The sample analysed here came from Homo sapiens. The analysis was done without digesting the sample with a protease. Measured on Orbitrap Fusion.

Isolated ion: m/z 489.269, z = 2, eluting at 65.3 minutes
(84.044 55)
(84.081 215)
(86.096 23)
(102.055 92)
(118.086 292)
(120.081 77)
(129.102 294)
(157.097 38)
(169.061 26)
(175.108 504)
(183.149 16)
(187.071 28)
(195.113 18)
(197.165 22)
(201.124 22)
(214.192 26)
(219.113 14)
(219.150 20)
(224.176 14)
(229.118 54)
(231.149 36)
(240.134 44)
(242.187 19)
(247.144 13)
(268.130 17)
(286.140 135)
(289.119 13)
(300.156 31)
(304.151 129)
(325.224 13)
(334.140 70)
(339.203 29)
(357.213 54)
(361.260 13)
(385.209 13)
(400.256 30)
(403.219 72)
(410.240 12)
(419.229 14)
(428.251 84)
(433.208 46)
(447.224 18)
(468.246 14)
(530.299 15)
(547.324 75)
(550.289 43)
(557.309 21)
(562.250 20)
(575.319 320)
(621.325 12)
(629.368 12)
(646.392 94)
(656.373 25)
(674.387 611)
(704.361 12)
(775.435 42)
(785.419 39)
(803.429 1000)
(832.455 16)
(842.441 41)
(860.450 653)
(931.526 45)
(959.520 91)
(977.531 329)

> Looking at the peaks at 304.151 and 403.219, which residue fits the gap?
The residue matching the gap of 99.068 is valine (V), residue mass 99.068.

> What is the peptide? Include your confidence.
KLDAFVEGV
Chance of being right: 0.99

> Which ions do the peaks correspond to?
- imm E-H2O, 84.044
- imm K-NH3, 84.081
- imm L/I, 86.096
- imm E, 102.055
- y1, 118.086
- imm F, 120.081
- y2-H2O, 157.097
- y2, 175.108
- int DA, 187.071
- int LD-CO, 201.124
- a2, 214.192
- int AF, 219.113
- int FV-CO, 219.150
- b2-H2O, 224.176
- int LD, 229.118
- b2, 242.187
- int FV, 247.144
- y3-H2O, 286.140
- int LDA, 300.156
- y3, 304.151
- int DAF, 334.140
- b3-H2O, 339.203
- b3, 357.213
- y4-H2O, 385.209
- a4, 400.256
- y4, 403.219
- b4-H2O, 410.240
- b4, 428.251
- int DAFV, 433.208
- int LDAF, 447.224
- a5, 547.324
- y5, 550.289
- b5-H2O, 557.309
- b5, 575.319
- y6, 621.325
- a6, 646.392
- b6-H2O, 656.373
- b6, 674.387
- a7, 775.435
- b7-H2O, 785.419
- b7, 803.429
- a8, 832.455
- b8-H2O, 842.441
- b8, 860.450
- precursor, 977.531

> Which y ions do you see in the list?
y1, y2, y3, y4, y5 and y6.

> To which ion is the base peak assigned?
That peak, m/z 803.429, is b7: the first 7 residues (KLDAFVE), charge 1+.

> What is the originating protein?
V-type proton ATPase subunit C 1 (ATP6V1C1, P21283), residues 60 to 68.